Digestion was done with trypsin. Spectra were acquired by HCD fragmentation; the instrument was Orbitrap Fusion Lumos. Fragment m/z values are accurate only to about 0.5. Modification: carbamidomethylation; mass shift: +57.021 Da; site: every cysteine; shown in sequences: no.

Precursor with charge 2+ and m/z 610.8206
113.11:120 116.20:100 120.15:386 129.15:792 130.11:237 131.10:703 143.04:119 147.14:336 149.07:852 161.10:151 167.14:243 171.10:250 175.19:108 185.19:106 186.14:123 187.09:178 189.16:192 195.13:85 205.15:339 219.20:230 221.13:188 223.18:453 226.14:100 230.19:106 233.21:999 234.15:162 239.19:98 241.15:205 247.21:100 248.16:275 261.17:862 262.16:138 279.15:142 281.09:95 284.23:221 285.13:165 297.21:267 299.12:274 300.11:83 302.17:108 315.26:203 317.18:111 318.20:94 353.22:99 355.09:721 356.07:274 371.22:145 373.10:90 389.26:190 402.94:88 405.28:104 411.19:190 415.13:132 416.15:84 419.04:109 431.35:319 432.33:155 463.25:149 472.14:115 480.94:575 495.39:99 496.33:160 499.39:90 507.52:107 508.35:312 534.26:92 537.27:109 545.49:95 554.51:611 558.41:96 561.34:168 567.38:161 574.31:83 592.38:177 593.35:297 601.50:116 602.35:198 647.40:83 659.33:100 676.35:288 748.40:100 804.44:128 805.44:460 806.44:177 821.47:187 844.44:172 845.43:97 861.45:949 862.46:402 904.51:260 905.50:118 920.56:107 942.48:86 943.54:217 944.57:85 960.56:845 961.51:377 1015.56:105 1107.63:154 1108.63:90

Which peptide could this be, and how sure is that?
IFVGKDENGNK
Assignment confidence: 99%
Not ruled out: none in contention

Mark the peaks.
120.15  imm F
129.15  y1-H2O+
147.14  y1+
233.21  a2+
261.17  y2+ or b2+
318.20  y3+
389.26  a4+
402.94  y7++
431.35  y8++
480.94  y9++ or b9++
554.51  y10++
561.34  y5+
659.33  y6-NH3+
676.35  y6+
804.44  y7+
844.44  y8-NH3+
845.43  y8-NH3+ M+1
861.45  y8+
862.46  y8+ M+1
942.48  b9-H2O+ or y9-H2O+
960.56  y9+
961.51  y9+ M+1
1107.63  y10+
1108.63  y10+ M+1

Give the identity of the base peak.
m/z 233.21 is due to a2+, that is, the first 2 residues (IF), charge 1+, minus CO.